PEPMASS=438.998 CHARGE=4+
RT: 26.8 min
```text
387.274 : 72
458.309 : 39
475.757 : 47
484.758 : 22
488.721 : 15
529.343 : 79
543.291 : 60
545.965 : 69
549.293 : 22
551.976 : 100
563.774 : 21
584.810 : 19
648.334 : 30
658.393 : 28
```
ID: VEEDRKPQIEAAIVR (0.90)
Mods: none
Chemical formula: C75H129N23O25
Monoisotopic mass: 1751.9530 Da
Explained intensity: 56%
Bond coverage: 5 of 14
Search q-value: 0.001
Measured neutral mass: 1751.963 Da
Residues whose order the peaks leave open: E2-I9, I13-R15
Peaks accounted for: 387.27 y3, 458.31 y4, 529.34 y5, 551.98 y14^3, 648.33 b11^2, 658.39 y6

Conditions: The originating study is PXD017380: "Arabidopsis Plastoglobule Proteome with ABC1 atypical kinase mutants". The sample is from Arabidopsis thaliana. Recorded for this sample: strain: Col-0; time: 2.5 weeks growth; medium: soil, 16 hour photoperiod. Proteins were cut into peptides with trypsin. Spectra from Q Exactive.